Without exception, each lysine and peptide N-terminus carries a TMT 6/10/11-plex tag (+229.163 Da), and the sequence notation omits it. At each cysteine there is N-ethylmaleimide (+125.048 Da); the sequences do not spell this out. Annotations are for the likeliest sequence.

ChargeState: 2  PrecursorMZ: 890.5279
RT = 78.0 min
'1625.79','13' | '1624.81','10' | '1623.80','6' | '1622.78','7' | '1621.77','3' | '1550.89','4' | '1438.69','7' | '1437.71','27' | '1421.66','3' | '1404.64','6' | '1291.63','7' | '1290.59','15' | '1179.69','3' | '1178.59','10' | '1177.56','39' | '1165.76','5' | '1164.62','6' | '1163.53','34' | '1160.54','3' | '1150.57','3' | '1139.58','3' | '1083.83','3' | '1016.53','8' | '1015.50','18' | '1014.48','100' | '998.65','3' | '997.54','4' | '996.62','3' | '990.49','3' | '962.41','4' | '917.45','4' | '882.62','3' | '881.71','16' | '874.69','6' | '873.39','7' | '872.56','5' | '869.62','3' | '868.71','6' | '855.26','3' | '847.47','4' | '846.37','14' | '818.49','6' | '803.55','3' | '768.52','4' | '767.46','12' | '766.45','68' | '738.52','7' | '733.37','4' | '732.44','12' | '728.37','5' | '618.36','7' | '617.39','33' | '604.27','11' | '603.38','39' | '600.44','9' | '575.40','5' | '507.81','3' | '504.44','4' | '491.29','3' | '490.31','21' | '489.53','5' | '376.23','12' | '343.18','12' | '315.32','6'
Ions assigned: {"y(1) +K": 376.23, "y(3) +QL": 617.39, "y(4) +D": 732.44, "y(5) +A": 803.55, "y(6) +N": 917.45, "y(7) +P": 1014.48, "y(7)++": 507.81, "y(8) +Y": 1177.56, "y(9) +L": 1290.59, "y(10) +F": 1437.71, "b(1) +I": 343.18, "b(2) +F": 490.31, "b(3) +L": 603.38, "b(4) +Y": 766.45, "b(8)": 1163.53, "b(9) +Q": 1291.63, "b(10) +L": 1404.64, "y(3)-NH3": 600.44, "y(7)-H2O": 996.62, "y(7)-NH3": 997.54, "y(8)-NH3": 1160.54, "a(1)": 315.32, "a(3)": 575.40, "a(4)": 738.52, "precursor-H2O++": 881.71, "b(2) isotope": 491.29, "b(3) isotope": 604.27, "y(3) isotope": 618.36, "y(4) isotope": 733.37, "b(4) isotope": 767.46, "y(7) isotope": 1015.50, "b(8) isotope": 1164.62, "y(8) isotope": 1178.59, "y(10) isotope": 1438.69}
Peptide call: IFLYPNADQLK
P(correct): 0.99
Elemental formula: C79[13C]8H136N16[15N]2O21; Theoretical neutral mass: 1779.0337 Da; Mass error: +4.3 ppm; Explained intensity: 79%; Bonds covered: 10 of 10; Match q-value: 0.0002; Source protein: Mitochondrial intermediate peptidase (Mipep, A6H611); Residues: 268-278; Protein's organism: Mus musculus; Neutral mass: 1779.041 Da

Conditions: Sample species: Mus musculus. Enzyme: trypsin. Tandem mass spectra were obtained on LTQ Orbitrap Velos by means of CID fragmentation. The fragment scans are low resolution (about ±0.5 m/z).